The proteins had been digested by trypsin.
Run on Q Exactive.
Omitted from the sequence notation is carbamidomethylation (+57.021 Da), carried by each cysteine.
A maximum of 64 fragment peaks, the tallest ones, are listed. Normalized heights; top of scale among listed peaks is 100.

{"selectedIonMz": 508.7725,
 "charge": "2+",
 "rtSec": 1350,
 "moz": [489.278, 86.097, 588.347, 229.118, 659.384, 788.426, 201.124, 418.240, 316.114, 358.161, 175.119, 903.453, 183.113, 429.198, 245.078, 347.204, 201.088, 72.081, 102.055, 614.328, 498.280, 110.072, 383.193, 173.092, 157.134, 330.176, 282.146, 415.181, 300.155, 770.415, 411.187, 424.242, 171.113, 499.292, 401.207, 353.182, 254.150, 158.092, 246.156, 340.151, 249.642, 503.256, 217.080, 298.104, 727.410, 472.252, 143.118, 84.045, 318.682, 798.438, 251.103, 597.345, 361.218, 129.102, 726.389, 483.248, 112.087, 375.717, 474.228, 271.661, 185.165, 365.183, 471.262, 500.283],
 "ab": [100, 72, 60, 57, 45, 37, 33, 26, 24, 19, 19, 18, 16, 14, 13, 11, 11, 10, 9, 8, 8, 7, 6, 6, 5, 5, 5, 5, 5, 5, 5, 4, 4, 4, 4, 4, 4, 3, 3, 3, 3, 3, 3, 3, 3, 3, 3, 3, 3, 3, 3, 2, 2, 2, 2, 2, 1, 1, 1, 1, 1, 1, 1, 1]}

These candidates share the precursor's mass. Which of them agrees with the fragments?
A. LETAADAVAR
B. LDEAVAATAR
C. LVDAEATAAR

Option: B; peptide: LDEAVAATAR.

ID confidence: 0.99
Assignments:
imm. V 72.081
imm. E-H2O 84.045
imm. L/I 86.097
imm. E 102.055
imm. R-NH3 112.087
internal AV-CO 143.118
y1-NH3 158.092
internal AV 171.113
internal AT 173.092
y1 175.119
internal EA 201.088
a2 201.124
internal DE-CO 217.080
b2 229.118
internal DE 245.078
y2 246.156
internal EAV-H2O 282.146
internal DEA-H2O 298.104
internal EAV 300.155
internal DEA 316.114
y3-NH3 330.176
b3-H2O 340.151
y3 347.204
b3 358.161
b4-H2O 411.187
internal DEAV 415.181
y4 418.240
b4 429.198
y5-NH3 472.252
y5 489.278
y6 588.347
y7 659.384
y8-H2O 770.415
y8 788.426
y9 903.453